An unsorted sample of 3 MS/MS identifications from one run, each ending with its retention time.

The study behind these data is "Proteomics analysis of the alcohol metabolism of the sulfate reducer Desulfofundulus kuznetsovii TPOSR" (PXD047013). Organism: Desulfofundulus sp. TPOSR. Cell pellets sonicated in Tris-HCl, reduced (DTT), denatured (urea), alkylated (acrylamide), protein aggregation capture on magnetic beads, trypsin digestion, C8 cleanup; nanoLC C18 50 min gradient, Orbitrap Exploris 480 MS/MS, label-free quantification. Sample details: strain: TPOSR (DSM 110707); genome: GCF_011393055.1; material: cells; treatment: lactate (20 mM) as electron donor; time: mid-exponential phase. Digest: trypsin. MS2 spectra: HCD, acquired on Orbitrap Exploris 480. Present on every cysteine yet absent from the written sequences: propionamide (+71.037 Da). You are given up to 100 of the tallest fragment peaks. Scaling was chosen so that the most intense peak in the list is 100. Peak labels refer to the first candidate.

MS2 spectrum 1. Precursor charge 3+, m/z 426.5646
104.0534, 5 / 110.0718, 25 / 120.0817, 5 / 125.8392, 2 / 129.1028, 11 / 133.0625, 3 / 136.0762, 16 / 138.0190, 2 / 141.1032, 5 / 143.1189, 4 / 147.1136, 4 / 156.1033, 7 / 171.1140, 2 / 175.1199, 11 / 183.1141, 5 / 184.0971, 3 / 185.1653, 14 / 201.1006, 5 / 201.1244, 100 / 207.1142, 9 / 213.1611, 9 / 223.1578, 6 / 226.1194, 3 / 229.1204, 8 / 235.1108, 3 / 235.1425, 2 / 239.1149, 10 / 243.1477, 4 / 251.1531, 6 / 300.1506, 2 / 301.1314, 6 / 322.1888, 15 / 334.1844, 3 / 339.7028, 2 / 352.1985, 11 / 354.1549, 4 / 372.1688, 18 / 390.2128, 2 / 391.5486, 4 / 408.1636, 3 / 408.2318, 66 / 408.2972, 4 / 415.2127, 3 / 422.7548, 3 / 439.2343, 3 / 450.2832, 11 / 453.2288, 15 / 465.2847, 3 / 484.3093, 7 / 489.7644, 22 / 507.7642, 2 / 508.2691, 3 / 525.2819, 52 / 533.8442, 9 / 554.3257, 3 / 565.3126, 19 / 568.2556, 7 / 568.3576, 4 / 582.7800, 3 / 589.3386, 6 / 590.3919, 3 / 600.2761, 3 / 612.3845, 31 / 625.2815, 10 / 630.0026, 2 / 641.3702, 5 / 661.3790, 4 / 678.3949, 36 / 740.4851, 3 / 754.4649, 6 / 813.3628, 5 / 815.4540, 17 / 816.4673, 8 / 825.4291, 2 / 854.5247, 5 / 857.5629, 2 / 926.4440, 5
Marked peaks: 110.0718 = immonium H, 120.0817 = immonium F, 136.0762 = immonium Y, 175.1199 = y1, 201.1244 = a2, 207.1142 = internal-AY-CO, 223.1578 = internal-HL-CO, 229.1204 = b2, 235.1108 = internal-AY, 251.1531 = internal-HL, 301.1314 = internal-YH, 322.1888 = y2, 339.7028 = y5++, 372.1688 = internal-AYH, 408.2318 = y6++, 450.2832 = y3, 489.7644 = y7++, 525.2819 = y8++, 565.3126 = y4, 600.2761 = b5, 661.3790 = y5-NH3, 678.3949 = y5, 815.4540 = y6
Proposed peptide: DIAYHLDKFR - 90%
RT (min): 23.2

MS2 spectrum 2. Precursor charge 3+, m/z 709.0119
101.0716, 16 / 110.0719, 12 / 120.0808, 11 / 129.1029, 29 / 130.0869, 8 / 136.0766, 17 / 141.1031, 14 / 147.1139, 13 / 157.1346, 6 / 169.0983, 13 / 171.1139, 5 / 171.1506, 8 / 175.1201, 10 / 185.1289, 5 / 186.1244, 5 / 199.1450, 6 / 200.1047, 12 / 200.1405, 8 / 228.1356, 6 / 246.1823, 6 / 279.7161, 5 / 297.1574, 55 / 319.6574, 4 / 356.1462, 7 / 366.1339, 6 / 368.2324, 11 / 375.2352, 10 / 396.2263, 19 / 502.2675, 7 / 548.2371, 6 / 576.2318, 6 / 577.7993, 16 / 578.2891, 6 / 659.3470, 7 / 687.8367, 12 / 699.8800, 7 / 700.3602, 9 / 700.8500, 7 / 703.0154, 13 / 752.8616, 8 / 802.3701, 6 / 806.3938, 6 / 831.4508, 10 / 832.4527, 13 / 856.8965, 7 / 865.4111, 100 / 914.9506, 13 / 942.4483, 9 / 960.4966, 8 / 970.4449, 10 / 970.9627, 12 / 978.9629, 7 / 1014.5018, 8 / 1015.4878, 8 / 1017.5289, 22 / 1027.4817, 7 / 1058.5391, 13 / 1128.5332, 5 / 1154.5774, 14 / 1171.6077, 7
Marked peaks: 101.0716 = immonium Q, 110.0719 = immonium H, 136.0766 = immonium Y, 141.1031 = a2, 169.0983 = b2, 175.1201 = y1, 200.1047 = internal-AQ, 200.1405 = internal-QV-CO, 228.1356 = internal-QV, 297.1574 = b3, 356.1462 = internal-PEE, 368.2324 = a4, 375.2352 = y3, 396.2263 = b4, 576.2318 = internal-PEEGY, 577.7993 = y10++, 687.8367 = y12++, 703.0154 = precursor-H2O+++, 831.4508 = y7, 856.8965 = y15-NH3++, 865.4111 = y15++, 914.9506 = y16++, 960.4966 = y8, 970.4449 = y17-NH3++, 978.9629 = y17++, 1014.5018 = y18++, 1017.5289 = y9, 1154.5774 = y10
Proposed peptide: PAQVPEEGYHGEDIIDTVR - 99%
RT (min): 26.9

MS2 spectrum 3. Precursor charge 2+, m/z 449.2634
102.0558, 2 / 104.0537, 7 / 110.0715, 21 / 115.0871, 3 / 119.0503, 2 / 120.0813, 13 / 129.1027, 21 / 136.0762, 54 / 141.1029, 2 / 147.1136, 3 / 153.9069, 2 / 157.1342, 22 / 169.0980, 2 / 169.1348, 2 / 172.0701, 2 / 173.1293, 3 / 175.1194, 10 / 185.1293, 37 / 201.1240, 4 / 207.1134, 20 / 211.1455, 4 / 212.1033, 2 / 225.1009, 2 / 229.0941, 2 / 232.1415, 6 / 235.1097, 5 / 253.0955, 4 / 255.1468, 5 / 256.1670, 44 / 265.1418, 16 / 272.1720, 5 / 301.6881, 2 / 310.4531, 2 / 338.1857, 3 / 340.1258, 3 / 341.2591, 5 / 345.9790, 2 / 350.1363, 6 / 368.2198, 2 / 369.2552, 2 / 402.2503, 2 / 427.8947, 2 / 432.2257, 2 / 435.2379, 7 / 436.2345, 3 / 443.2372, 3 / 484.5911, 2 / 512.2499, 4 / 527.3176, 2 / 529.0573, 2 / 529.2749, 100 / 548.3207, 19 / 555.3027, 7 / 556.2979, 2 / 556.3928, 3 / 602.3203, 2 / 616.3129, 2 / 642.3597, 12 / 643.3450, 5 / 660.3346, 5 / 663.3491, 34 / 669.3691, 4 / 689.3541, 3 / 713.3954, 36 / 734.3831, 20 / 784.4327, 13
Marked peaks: 102.0558 = immonium E, 141.1029 = internal-PA-CO, 157.1342 = a2, 169.0980 = internal-PA, 175.1194 = y1, 185.1293 = b2, 211.1455 = internal-LP, 232.1415 = y2, 256.1670 = b3, 265.1418 = y5++, 341.2591 = a4, 369.2552 = b4, 432.2257 = y4, 512.2499 = y5-NH3, 529.2749 = y5, 642.3597 = y6, 713.3954 = y7, 784.4327 = y8
Proposed peptide: LAALPAEGR - 99%
RT (min): 21.2